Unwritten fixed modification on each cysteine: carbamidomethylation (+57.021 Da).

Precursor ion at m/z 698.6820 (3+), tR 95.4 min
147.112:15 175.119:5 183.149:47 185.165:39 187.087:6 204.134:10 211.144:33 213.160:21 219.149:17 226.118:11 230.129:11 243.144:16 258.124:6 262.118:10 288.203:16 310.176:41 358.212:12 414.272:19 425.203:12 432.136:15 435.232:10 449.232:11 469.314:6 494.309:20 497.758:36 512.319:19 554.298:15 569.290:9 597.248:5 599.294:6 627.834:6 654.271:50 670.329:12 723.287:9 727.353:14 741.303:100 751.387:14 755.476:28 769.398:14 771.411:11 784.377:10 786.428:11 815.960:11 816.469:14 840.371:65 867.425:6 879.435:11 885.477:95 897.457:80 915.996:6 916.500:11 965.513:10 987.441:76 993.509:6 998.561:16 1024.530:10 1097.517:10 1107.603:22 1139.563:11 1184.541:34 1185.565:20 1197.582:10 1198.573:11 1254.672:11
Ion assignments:
m/z 147.11: y1
m/z 310.18: y2
m/z 425.20: y3
m/z 597.25: y5
m/z 654.27: y6
m/z 741.30: y7
m/z 840.37: y8
m/z 987.44: y9
m/z 1197.58: y11
m/z 599.29: y11²⁺
m/z 670.33: b6
m/z 769.40: b7
m/z 897.46: b8
m/z 449.23: b8²⁺
m/z 497.76: b9²⁺
m/z 1107.60: b10
m/z 554.30: b10²⁺
m/z 1254.67: b11
m/z 627.83: b11²⁺
m/z 723.29: y7-H2O
m/z 751.39: b7-H2O
m/z 183.15: internal PL-CO
m/z 211.14: internal PL
m/z 226.12: internal QP
m/z 262.12: internal NF
m/z 358.21: internal PLF
Hits:
1. GINFHTVQPLFVSGGDDYK (prob. 0.99)
Modified residues: none | Calculated monoisotopic mass: 2093.0218 Da | Mass error: +1.1 ppm | Cleavages seen: 12 of 18 | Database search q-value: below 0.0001 | Protein's organism: Nematostella vectensis | Neutral mass: 2093.024 Da

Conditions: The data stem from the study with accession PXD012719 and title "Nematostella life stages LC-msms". The sample analysed here came from Nematostella vectensis. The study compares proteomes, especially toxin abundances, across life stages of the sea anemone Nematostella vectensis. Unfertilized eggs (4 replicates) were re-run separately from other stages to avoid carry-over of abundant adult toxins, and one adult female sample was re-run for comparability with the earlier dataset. Enzymatic digestion was performed using trypsin. Tandem mass spectra were obtained on Q Exactive by means of HCD fragmentation.